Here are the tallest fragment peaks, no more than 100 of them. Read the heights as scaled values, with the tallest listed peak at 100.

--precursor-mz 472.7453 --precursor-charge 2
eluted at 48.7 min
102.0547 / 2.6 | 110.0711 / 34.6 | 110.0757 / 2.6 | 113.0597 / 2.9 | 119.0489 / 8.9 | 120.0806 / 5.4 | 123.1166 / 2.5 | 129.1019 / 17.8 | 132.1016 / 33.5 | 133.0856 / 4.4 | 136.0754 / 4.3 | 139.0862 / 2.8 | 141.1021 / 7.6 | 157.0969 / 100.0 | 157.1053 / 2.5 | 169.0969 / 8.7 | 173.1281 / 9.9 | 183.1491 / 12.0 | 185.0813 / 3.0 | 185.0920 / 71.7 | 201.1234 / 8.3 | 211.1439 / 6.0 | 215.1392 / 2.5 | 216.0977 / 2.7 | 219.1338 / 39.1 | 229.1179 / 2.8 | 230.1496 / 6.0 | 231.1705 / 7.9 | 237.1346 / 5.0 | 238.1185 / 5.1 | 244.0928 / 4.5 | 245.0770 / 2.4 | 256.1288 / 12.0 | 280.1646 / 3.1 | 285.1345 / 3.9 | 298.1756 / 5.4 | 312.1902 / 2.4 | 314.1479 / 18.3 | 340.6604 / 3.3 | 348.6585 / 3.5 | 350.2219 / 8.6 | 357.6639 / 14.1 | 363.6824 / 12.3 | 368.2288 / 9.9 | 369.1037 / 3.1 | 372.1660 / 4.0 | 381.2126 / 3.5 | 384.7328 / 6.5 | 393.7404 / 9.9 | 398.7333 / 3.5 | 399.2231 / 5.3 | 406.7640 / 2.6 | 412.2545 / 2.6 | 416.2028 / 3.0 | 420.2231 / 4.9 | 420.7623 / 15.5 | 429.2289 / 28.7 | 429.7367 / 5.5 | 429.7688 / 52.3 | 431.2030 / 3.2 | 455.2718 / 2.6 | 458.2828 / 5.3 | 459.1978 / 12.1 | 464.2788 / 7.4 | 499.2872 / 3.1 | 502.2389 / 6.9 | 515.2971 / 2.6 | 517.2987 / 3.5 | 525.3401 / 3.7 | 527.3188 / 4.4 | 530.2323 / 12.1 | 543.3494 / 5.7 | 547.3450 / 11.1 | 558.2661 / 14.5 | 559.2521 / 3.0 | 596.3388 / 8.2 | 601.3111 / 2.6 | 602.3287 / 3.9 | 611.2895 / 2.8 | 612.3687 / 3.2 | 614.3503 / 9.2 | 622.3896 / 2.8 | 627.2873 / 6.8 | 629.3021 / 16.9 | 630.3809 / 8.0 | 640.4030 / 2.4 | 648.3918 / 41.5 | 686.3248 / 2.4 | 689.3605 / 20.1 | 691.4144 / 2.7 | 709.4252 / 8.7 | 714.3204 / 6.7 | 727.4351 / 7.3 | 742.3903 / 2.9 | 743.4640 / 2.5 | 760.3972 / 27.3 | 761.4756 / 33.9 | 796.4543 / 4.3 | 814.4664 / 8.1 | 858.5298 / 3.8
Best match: SPASSFHVL (confidence 0.99)
Error: -0.3 ppm
Explained intensity: 42%
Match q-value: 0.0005
Protein: Integrin beta-5 (ITGB5, P18084)
Observed mass: 943.476 Da
Residues whose order the peaks leave open: none
Annotation:
immonium H 110.0711
immonium F 120.0806
y1 132.1016
a2 157.0969
b2 185.0920
y2 231.1705
b3-H2O 238.1185
b3 256.1288
b7-H2O++ 348.6585
b7++ 357.6639
y3 368.2288
internal-SFH 372.1660
y8-H2O++ 420.2231
y8++ 429.2289
internal-SSFH 459.1978
y4 515.2971
b6-H2O 559.2521
y5 602.3287
internal-PASSFH 627.2873
a7 686.3248
y6 689.3605
b7 714.3204
y7-H2O 742.3903
y7 760.3972
Likely co-fragmented peptide: SPLTKSISL, charge 2, m/z 473.28; its peaks: y2 219.1338, b3 298.1756, b4 399.2231, b5 527.3188, y5 547.3450, b6 614.3503, y6 648.3918, b7 727.4351, y7 761.4756, b8 814.4664, y8 858.5298

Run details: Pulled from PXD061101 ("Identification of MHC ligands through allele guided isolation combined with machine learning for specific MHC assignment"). The sample comes from Homo sapiens. Conditions of this sample: strain: LP-1; material: cell line MHC class I immunopeptides; extract: 35% acetonitrile C18 elution. The workflow contained no protease digestion step. Spectra were recorded on Q Exactive using HCD fragmentation.